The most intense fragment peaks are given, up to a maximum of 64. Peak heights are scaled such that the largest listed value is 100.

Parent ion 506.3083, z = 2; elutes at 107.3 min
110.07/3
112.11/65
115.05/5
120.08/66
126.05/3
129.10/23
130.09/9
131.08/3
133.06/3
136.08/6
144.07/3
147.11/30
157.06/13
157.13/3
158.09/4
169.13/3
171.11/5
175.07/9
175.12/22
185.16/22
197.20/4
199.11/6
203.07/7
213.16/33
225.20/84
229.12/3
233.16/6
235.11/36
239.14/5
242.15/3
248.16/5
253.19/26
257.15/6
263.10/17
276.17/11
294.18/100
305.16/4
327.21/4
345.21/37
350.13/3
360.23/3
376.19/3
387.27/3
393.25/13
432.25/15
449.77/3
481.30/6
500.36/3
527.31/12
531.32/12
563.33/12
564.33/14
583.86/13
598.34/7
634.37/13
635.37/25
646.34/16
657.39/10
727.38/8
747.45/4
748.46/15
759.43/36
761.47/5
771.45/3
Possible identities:
1. [+26.0157]-LLLDVSPTK 85%
2. other 15%
Modifications: an acetaldehyde adduct on the N-terminus | Calculated mass: 1010.6012 Da | Share of listed intensity explained: 38% | Bonds covered: 7 of 8 | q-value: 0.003 | Precursor neutral mass: 1010.602 Da | Order not fixed by the main ion series: L1-L2
Peak annotations: 112.11 [a1]; 129.10 [y1-H2O]; 130.09 [y1-NH3]; 147.11 [y1]; 225.20 [a2]; 248.16 [y2]; 253.19 [b2]; 327.21 [y3-H2O]; 345.21 [y3]; 432.25 [y4]; 481.30 [b4]; 531.32 [y5]; 646.34 [y6]; 759.43 [y7]

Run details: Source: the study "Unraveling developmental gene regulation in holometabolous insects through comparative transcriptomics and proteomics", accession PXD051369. Organism: Bombyx mori. Conditions of this sample: material: whole animal; time: egg, freshly laid (white); stage: egg. Proteolytic enzyme: trypsin. Instrument used: Orbitrap Exploris 480. Fragmentation used: HCD.